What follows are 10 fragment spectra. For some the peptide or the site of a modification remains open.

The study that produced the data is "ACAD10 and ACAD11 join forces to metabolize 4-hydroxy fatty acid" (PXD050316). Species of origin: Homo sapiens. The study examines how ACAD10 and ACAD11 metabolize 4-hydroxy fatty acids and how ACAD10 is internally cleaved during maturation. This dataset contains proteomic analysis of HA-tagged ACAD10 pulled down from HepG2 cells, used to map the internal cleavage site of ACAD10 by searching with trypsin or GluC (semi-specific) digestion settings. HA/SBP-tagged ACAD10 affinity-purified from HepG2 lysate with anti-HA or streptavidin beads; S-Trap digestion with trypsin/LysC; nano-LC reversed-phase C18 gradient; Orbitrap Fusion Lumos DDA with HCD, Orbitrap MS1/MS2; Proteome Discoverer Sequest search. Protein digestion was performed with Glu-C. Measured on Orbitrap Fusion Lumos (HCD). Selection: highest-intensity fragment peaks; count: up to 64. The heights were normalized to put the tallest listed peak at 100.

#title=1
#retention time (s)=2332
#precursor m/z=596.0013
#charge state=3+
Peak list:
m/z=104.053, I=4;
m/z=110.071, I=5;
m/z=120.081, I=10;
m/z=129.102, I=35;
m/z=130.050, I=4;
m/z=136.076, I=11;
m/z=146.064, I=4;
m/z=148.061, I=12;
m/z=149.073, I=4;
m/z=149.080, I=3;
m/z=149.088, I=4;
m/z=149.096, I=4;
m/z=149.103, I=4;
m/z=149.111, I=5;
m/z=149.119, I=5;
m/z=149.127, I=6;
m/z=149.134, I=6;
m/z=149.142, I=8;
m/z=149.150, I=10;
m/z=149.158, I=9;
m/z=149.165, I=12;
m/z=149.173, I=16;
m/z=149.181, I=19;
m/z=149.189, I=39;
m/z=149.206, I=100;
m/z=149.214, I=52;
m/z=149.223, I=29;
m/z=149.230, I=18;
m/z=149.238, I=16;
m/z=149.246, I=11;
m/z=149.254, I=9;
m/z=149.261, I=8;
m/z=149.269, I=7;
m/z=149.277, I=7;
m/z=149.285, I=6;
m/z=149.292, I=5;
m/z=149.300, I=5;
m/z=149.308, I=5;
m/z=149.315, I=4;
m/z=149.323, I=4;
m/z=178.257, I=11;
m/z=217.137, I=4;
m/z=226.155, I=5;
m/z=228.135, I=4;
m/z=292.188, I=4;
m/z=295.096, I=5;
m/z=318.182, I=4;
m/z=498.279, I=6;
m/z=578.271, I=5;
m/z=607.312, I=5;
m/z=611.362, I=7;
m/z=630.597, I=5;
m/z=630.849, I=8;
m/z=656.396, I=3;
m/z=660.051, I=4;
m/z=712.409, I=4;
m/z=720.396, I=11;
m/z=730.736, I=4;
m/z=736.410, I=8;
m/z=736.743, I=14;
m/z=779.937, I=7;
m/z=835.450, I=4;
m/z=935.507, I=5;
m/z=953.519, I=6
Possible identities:
1) VQNRIPSGTILKALM[Oxidation]E (probable)
Elemental formula: C77H136N22O24S
Error: +0.1 ppm
Bonds covered: 8 of 15
Peak assignments: 104.053 = immonium M | 130.050 = y1-H2O | 148.061 = y1 | 228.135 = b2 | 295.096 = y2 | 498.279 = b4 | 607.312 = y5 | 611.362 = b5 | 656.396 = y6-CH4SO | 720.396 = y6 | 779.937 = y14++ | 835.450 = b8-NH3 | 935.507 = b9-H2O | 953.519 = b9

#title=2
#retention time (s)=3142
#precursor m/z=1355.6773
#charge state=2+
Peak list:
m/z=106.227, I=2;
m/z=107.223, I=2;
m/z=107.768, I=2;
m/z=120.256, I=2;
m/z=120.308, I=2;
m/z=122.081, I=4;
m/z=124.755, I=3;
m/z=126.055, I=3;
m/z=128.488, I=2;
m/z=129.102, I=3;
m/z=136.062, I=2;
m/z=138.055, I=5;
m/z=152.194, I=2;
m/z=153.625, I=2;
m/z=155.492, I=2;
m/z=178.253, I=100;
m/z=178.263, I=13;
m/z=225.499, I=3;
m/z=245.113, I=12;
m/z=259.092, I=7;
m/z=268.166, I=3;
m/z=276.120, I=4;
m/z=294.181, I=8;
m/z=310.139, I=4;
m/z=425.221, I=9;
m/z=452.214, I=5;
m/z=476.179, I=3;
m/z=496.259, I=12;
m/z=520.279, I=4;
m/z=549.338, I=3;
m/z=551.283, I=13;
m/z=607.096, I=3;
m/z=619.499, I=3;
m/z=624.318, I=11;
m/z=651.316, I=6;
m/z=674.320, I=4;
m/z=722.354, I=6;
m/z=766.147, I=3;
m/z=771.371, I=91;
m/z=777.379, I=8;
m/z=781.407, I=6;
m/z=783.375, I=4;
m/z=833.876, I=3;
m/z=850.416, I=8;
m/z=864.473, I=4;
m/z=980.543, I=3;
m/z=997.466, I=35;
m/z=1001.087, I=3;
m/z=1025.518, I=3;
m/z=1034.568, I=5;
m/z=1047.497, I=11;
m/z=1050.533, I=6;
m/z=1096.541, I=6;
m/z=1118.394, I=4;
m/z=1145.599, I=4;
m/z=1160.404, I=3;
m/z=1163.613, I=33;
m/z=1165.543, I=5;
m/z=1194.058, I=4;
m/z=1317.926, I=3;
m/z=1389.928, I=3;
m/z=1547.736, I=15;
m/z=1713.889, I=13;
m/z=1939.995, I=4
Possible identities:
1) LPGLPAPSMGLEPPQEVPEPPVMAQE (probable)
Elemental formula: C121H192N28O38S2
Error: +0.2 ppm
Bonds covered: 10 of 25
Peak assignments: 259.092 = y2-NH3 | 268.166 = b3 | 276.120 = y2 | 294.181 = int. PPV | 425.221 = int. PPVM | 452.214 = int. EPPQ | 496.259 = int. PPVMA | 520.279 = int. PEPPV | 549.338 = b6 | 551.283 = int. PPQEV | 624.318 = int. PPVMAQ | 651.316 = int. PEPPVM | 674.320 = y6 | 771.371 = y7 | 864.473 = b9 | 997.466 = y9 | 1034.568 = b11 | 1096.541 = y10 | 1145.599 = b12-H2O | 1163.613 = b12 | 1547.736 = y14 | 1713.889 = b17 | 1939.995 = b19

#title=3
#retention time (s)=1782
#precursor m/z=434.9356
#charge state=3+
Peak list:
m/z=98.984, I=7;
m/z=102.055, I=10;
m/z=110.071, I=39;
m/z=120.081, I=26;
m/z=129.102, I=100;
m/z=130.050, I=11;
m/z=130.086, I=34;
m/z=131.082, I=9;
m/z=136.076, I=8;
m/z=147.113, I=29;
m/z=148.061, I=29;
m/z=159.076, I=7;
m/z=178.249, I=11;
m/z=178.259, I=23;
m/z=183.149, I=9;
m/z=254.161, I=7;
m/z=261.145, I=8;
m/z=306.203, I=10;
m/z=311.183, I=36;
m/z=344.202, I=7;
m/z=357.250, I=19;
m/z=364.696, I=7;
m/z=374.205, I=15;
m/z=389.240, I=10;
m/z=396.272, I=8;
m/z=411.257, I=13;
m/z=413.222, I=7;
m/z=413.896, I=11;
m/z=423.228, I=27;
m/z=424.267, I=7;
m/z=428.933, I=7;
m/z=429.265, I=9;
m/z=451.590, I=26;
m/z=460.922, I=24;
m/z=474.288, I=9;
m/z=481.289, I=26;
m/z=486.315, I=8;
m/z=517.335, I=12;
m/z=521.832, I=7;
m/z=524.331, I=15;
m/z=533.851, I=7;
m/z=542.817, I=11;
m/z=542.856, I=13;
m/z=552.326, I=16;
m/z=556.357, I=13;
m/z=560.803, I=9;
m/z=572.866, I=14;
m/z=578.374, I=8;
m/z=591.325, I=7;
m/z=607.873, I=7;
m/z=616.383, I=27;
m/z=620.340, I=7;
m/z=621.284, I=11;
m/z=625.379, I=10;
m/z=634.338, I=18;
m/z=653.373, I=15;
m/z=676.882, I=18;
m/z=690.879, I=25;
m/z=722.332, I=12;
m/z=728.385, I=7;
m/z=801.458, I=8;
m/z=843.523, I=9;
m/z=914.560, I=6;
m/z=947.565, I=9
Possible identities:
1) ASLRKMVKKIE (probable)
Elemental formula: C57H107N17O15S
Error: -0.3 ppm
Bonds covered: 8 of 10
Peak assignments: 102.055 = immonium E | 130.050 = y1-H2O | 131.082 = a2 | 148.061 = y1 | 159.076 = b2 | 261.145 = y2 | 344.202 = b6++ | 389.240 = y3 | 411.257 = y10+++ | 428.933 = p-H2O+++ | 429.265 = p-NH3+++ | 517.335 = y4 | 521.832 = b9++ | 556.357 = b5 | 572.866 = y9++ | 578.374 = b10++ | 607.873 = y10-NH3++ | 616.383 = y10++ | 914.560 = b8

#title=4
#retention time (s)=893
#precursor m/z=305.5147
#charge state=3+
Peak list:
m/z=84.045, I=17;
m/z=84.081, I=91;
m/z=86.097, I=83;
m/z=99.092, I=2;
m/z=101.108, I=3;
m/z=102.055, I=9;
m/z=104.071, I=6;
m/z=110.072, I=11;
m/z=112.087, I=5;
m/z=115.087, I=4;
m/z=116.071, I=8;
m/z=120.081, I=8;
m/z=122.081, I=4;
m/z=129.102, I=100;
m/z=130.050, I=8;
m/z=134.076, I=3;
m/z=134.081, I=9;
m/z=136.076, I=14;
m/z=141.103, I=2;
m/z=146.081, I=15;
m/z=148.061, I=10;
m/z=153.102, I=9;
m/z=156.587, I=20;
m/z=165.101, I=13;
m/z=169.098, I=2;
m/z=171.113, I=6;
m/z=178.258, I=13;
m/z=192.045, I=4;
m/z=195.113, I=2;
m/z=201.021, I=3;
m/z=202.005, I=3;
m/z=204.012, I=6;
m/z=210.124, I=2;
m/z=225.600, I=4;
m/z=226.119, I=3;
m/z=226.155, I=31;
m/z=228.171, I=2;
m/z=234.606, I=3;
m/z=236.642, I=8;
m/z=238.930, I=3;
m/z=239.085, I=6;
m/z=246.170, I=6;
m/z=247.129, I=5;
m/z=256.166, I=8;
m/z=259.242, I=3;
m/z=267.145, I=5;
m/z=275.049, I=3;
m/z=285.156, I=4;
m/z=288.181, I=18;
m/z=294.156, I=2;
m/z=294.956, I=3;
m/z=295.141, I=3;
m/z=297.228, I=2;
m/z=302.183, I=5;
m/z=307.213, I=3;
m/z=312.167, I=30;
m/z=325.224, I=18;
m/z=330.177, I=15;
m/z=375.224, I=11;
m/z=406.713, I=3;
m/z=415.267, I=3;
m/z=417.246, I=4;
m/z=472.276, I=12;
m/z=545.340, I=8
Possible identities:
1) KGGSLPKVE (secure)
Elemental formula: C40H71N11O13
Error: -1.1 ppm
Bonds covered: 5 of 8
Peak assignments: 84.045 = immonium E-H2O | 84.081 = immonium K-NH3 | 86.097 = immonium L/I | 101.108 = a1 | 102.055 = immonium E | 130.050 = y1-H2O | 148.061 = y1 | 156.587 = b4-H2O++ | 169.098 = b2-NH3 | 226.119 = b3-NH3 | 236.642 = y4++ | 247.129 = y2 | 302.183 = a4 | 312.167 = b4-H2O | 325.224 = int. PKV | 330.177 = b4 | 375.224 = y3 | 472.276 = y4

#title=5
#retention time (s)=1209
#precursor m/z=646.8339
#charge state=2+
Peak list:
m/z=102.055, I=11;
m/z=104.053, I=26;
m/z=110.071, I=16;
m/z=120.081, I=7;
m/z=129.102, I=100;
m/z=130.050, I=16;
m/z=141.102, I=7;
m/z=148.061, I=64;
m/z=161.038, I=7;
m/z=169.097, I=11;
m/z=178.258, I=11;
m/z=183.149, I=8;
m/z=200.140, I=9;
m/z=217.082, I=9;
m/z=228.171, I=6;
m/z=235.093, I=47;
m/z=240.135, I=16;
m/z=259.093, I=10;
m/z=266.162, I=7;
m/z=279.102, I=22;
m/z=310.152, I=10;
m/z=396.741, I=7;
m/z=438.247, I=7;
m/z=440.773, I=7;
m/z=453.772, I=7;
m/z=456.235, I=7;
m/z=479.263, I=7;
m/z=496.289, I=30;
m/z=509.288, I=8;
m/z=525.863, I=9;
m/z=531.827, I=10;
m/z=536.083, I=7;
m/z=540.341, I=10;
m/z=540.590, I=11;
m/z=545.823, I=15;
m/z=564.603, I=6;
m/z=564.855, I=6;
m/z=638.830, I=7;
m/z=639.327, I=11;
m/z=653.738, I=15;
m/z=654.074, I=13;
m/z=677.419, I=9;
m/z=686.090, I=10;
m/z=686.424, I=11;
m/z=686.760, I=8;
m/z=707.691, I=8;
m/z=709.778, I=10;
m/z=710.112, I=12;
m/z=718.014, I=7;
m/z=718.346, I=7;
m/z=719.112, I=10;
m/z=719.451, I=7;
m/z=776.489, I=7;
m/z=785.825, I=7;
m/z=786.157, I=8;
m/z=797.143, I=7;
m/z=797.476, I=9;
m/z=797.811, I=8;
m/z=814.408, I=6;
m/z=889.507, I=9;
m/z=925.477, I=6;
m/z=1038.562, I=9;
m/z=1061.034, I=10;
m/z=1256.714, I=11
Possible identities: unassigned

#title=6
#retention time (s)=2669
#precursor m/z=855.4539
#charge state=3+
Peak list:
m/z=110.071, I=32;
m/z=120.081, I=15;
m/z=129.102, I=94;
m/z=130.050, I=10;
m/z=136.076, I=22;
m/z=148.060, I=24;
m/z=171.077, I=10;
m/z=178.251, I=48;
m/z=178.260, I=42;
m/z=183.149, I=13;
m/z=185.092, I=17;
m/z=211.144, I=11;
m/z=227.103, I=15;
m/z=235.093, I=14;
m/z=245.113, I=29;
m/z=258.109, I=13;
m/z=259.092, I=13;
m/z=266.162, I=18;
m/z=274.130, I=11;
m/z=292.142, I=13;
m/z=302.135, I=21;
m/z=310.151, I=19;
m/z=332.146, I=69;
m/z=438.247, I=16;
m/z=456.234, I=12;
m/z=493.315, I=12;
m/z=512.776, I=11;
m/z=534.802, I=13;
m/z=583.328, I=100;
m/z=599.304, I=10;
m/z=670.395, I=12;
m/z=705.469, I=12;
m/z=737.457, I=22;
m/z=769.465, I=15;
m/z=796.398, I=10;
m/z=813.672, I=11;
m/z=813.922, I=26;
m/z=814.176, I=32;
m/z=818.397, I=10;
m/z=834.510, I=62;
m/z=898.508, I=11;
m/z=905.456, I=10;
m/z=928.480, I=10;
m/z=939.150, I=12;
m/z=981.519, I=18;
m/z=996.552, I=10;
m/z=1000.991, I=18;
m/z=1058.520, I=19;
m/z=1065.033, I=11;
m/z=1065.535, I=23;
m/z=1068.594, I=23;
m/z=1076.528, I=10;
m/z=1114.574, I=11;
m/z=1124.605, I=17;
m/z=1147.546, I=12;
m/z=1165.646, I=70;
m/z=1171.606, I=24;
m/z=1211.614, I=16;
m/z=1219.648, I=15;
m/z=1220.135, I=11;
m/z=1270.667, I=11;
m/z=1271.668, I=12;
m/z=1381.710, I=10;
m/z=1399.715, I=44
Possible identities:
1) STSPEPSKIMLVEPPVAKVLEPSE (probable)
Elemental formula: C114H190N26O38S
Error: -2.2 ppm
Bonds covered: 8 of 23
Peak assignments: 130.050 = y1-H2O | 148.060 = y1 | 171.077 = b2-H2O | 235.093 = y2 | 258.109 = b3-H2O | 332.146 = y3 | 493.315 = int. PPVAK | 534.802 = y10++ | 583.328 = y11++ | 670.395 = int. PSKIML | 1058.520 = b10 | 1068.594 = y10 | 1165.646 = y11 | 1171.606 = b11 | 1270.667 = b12 | 1271.668 = b12 isotope | 1381.710 = b13-H2O | 1399.715 = b13

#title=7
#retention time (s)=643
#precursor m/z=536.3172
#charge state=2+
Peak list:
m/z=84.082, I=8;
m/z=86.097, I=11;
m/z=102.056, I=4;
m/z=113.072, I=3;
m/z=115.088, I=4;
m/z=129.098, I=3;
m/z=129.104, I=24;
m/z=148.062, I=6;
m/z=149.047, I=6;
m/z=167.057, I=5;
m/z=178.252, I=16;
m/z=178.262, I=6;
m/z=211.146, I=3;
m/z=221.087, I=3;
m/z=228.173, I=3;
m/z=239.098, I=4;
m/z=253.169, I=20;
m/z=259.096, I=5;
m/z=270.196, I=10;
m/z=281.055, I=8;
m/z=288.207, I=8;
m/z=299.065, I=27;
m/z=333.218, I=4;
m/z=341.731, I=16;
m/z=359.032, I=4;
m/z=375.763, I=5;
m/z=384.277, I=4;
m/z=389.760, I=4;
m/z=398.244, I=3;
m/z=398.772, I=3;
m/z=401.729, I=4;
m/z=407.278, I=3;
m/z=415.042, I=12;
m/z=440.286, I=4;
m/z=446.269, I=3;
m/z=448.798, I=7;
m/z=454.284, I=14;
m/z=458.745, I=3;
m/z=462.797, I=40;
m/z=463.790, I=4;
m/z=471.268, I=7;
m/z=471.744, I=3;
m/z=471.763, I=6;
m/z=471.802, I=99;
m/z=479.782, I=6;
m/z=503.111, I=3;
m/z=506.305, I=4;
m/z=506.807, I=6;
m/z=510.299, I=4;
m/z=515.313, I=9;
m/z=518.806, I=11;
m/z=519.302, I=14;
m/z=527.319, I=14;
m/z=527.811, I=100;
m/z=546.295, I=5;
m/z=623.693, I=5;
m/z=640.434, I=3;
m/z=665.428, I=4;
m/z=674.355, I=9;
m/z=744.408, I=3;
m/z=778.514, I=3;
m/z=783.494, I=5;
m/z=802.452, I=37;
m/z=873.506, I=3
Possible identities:
1) LRKQRLEE (secure)
Elemental formula: C45H82N16O14
Error: +0.2 ppm
Bonds covered: 6 of 7
Peak assignments: 84.082 = immonium K-NH3 | 86.097 = immonium L/I | 102.056 = immonium E | 148.062 = y1 | 253.169 = b2-NH3 | 259.096 = y2-H2O | 270.196 = b2 | 333.218 = b5-NH3++ | 341.731 = b5++ | 389.760 = b6-NH3++ | 401.729 = y6++ | 454.284 = b7-NH3++ | 462.797 = b7++ | 471.268 = y7-NH3++ | 479.782 = y7++ | 527.319 = p-H2O++ | 527.811 = p-NH3++ | 546.295 = y4 | 665.428 = b5-NH3 | 674.355 = y5 | 778.514 = b6-NH3 | 802.452 = y6

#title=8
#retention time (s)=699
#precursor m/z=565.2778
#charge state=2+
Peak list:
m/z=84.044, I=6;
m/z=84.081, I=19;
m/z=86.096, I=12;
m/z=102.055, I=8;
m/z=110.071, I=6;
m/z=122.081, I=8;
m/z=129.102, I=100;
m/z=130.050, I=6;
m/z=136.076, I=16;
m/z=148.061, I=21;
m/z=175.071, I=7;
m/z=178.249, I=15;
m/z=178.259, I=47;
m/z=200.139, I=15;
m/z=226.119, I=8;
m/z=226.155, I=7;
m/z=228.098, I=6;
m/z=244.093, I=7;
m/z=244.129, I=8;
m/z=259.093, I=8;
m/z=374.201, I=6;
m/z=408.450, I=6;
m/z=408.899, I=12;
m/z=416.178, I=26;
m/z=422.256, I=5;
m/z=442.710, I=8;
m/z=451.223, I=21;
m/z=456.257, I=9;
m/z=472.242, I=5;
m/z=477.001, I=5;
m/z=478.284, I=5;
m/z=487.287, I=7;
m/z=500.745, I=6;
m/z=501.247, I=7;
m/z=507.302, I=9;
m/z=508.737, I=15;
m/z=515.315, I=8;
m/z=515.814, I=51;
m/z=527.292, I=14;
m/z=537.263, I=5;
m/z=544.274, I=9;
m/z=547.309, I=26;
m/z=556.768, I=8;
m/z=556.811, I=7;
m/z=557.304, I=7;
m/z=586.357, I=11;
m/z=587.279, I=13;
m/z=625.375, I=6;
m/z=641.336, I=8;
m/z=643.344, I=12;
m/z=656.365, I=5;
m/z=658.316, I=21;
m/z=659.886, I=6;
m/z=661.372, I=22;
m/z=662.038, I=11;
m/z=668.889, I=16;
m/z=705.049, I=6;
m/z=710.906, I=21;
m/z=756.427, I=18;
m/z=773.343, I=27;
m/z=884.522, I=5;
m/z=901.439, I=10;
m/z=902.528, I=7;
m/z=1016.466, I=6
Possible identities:
1) LDKDAPRADE (secure)
Elemental formula: C46H76N14O19
Error: -0.1 ppm
Bonds covered: 6 of 9
Peak assignments: 84.044 = immonium E-H2O | 84.081 = immonium K-NH3 | 86.096 = immonium L/I | 102.055 = immonium E | 130.050 = y1-H2O | 148.061 = y1 | 442.710 = y8-NH3++ | 451.223 = y8++ | 472.242 = b4 | 508.737 = y9++ | 556.768 = p-NH3++ | 587.279 = y5 | 658.316 = y6 | 773.343 = y7 | 901.439 = y8 | 1016.466 = y9

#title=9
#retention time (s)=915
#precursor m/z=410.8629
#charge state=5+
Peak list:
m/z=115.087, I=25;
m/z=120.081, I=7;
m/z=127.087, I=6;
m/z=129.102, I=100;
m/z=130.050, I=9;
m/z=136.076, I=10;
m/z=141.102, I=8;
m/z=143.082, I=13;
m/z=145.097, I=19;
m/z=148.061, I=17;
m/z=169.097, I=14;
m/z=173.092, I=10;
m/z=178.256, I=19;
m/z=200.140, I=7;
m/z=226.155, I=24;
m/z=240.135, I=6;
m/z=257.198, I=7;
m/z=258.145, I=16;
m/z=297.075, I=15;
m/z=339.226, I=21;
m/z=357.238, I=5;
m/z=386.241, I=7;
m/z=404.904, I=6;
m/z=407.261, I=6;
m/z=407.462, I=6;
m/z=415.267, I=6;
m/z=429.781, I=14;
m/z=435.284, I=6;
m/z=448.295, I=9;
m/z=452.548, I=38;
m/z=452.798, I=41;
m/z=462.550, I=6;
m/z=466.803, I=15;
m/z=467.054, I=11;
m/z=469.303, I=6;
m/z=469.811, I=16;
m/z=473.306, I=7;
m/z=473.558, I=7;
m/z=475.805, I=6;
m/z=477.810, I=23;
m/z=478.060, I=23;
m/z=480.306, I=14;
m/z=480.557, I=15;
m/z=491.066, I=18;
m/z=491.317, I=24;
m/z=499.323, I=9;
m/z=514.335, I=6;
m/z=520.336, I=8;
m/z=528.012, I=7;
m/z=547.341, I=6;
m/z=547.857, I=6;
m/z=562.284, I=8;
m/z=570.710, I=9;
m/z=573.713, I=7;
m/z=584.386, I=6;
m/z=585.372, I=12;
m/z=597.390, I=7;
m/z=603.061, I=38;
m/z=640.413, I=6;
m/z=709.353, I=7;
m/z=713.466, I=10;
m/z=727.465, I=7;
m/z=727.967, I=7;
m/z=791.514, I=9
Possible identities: none found

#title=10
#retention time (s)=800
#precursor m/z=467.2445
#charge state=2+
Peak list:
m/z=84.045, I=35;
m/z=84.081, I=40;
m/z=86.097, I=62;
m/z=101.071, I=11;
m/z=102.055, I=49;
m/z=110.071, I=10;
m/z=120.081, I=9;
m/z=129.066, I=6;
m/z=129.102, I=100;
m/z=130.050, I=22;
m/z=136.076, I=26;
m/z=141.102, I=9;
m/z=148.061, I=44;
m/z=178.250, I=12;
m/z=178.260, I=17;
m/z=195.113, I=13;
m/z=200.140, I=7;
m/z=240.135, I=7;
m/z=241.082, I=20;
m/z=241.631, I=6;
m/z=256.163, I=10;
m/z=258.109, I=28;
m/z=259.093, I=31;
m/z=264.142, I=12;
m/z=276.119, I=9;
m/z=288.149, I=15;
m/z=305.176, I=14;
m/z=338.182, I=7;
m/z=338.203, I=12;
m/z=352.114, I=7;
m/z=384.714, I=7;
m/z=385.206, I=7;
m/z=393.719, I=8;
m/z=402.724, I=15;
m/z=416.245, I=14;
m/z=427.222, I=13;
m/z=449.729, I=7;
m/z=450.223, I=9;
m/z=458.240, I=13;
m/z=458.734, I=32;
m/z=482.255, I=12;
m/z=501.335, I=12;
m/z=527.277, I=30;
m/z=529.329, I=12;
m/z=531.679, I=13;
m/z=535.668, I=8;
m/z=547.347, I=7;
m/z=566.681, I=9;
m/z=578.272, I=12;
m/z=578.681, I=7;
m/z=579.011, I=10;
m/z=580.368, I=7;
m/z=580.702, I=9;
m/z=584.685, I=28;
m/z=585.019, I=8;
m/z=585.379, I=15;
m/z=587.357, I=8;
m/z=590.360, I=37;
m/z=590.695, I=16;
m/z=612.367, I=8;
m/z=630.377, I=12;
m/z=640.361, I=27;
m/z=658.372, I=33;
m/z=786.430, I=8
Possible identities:
1) RMKLEQE (favoured)
Peak assignments: 84.045 = immonium E-H2O | 84.081 = immonium K-NH3 | 86.097 = immonium L/I | 101.071 = immonium Q | 102.055 = immonium E | 130.050 = y1-H2O | 148.061 = y1 | 256.163 = b4-H2O++ | 258.109 = y2-H2O | 259.093 = y2-NH3 | 276.119 = y2 | 288.149 = b2 | 384.714 = b6-H2O++ | 385.206 = b6-NH3++ | 393.719 = b6++ | 416.245 = b3 | 458.240 = p-H2O++ | 458.734 = p-NH3++ | 501.335 = a4 | 529.329 = b4 | 630.377 = a5 | 640.361 = b5-H2O | 658.372 = b5 | 786.430 = b6